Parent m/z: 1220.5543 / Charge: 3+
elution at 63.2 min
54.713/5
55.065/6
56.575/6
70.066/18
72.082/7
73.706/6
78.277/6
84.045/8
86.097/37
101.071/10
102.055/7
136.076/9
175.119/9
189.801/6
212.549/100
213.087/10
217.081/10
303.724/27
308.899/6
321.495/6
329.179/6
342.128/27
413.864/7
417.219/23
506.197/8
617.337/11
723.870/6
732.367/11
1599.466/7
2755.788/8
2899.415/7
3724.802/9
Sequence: EEDGQTTEPYESIQIDTPDEYSSTVIDSLNQR (0.60)
Annotation: 70.07 imm. P, 72.08 imm. V, 84.05 imm. E-H2O, 86.10 imm. L/I, 101.07 imm. Q, 102.06 a1, 136.08 imm. Y, 175.12 y1, 329.18 int. SIQ, 342.13 int. PDE, 417.22 y3, 617.34 y5, 732.37 y6

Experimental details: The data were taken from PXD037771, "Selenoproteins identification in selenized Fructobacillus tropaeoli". Sample source (organism): Fructobacillus tropaeoli. Conditions of this sample: strain: CRL 2034; material: cell-free extract; medium: MRSf; time: 24 h growth; extract: size-exclusion chromatography selenium peak fraction, trypsin digest. Digestion enzyme: trypsin. Spectra from Q Exactive HF, fragmentation method HCD.